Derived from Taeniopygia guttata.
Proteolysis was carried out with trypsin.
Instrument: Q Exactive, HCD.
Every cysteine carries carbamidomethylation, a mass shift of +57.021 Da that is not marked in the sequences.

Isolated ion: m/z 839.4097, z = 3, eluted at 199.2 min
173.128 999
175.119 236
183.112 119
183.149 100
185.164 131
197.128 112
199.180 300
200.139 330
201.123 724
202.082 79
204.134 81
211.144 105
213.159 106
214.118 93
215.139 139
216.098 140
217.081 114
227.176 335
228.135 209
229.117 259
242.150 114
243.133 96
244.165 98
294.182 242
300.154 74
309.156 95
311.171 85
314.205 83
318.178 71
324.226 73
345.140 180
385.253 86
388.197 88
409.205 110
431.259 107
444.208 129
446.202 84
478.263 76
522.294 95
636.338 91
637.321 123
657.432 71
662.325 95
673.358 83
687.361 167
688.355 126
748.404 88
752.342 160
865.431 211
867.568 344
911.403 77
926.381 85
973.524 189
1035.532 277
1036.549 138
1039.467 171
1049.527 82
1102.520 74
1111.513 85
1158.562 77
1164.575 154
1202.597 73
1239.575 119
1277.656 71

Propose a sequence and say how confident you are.
#1 TVLSANADHMAQIEGLLDDIDFK [0.90]

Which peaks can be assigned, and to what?
- 173.128: a2
- 183.112: b2-H2O
- 201.123: b2
- 294.182: y2
- 300.154: internal IEG
- 314.205: b3
- 409.205: y3
- 522.294: y4
- 637.321: y5
- 752.342: y6
- 865.431: y7
- 1035.532: y9
- 1111.513: b11
- 1158.562: y21++
- 1164.575: y10
- 1239.575: b12
- 1277.656: y11

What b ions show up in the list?
b2, b3, b11 and b12.

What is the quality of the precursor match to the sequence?
The m/z should be 839.4161 in theory, so the error is -7.6 ppm.

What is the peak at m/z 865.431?
At m/z 865.431: y7, corresponding to the last 7 residues (LDDIDFK), charge 1+.